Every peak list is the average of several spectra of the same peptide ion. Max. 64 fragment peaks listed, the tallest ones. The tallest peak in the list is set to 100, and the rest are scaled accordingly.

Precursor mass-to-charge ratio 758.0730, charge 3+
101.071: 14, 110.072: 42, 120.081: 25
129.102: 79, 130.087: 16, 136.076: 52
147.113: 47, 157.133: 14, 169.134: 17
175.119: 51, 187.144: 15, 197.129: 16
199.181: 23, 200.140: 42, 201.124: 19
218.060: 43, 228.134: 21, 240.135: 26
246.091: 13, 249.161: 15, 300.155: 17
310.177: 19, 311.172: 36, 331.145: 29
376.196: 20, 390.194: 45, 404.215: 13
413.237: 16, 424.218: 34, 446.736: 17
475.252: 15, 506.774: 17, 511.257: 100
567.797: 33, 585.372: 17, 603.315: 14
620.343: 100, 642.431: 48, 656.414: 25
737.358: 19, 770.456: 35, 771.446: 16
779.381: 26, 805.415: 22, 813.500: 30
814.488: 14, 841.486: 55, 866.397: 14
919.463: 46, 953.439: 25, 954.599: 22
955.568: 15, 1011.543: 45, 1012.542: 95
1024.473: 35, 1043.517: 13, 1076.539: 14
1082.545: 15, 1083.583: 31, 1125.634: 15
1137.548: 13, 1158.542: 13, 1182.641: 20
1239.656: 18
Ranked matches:
1. RLTTIANALGNN(+0.98)INGQPVNYK | tentative
2. RLTTIANALGNNIN(+0.98)GQPVNYK | speculative
3. RLTTIANALGN(+0.98)NINGQPVNYK | speculative
The fragments leave the site open.
Protein match: Metalloprotease LoiP (loiP, P25894)
Matched peaks for the first candidate:
101.071: 14 Imm-Q, 110.072: 42 n/a, 120.081: 25 n/a
129.102: 79 y1-H2O, 130.087: 16 y1-NH3, 136.076: 52 Imm-Y
147.113: 47 y1, 157.133: 14 n/a, 169.134: 17 n/a
175.119: 51 n/a, 187.144: 15 n/a, 197.129: 16 n/a
199.181: 23 n/a, 200.140: 42 n/a, 201.124: 19 n/a
218.060: 43 n/a, 228.134: 21 b4-NH3 2+, 240.135: 26 n/a
246.091: 13 n/a, 249.161: 15 n/a, 300.155: 17 n/a
310.177: 19 y2, 311.172: 36 internal PVN, 331.145: 29 n/a
376.196: 20 n/a, 390.194: 45 n/a, 404.215: 13 n/a
413.237: 16 n/a, 424.218: 34 y3, 446.736: 17 n/a
475.252: 15 n/a, 506.774: 17 n/a, 511.257: 100 n/a
567.797: 33 n/a, 585.372: 17 b5, 603.315: 14 y5-NH3
620.343: 100 y5, 642.431: 48 n/a, 656.414: 25 b6
737.358: 19 n/a, 770.456: 35 b7, 771.446: 16 b7 isotope
779.381: 26 n/a, 805.415: 22 y7, 813.500: 30 a8
814.488: 14 n/a, 841.486: 55 b8, 866.397: 14 n/a
919.463: 46 y8, 953.439: 25 n/a, 954.599: 22 n/a
955.568: 15 n/a, 1011.543: 45 n/a, 1012.542: 95 n/a
1024.473: 35 n/a, 1043.517: 13 n/a, 1076.539: 14 n/a
1082.545: 15 n/a, 1083.583: 31 n/a, 1125.634: 15 b11
1137.548: 13 n/a, 1158.542: 13 n/a, 1182.641: 20 n/a
1239.656: 18 n/a

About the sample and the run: The biological material was derived from Escherichia coli. The fragmentation method was HCD.